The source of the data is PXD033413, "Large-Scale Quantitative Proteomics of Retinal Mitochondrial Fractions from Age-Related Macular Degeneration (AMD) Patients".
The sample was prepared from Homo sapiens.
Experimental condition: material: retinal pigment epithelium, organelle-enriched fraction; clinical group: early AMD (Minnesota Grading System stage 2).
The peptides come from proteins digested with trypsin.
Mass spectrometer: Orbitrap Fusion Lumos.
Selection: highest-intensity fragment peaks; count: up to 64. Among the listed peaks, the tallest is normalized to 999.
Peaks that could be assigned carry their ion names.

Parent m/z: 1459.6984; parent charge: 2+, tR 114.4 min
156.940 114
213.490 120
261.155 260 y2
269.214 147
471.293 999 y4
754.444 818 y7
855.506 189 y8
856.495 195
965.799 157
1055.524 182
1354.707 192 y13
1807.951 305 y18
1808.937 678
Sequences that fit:
* VEFDEEFSGAPVEGAGEEALTPSVPINK (0.60)
* none of these (0.40)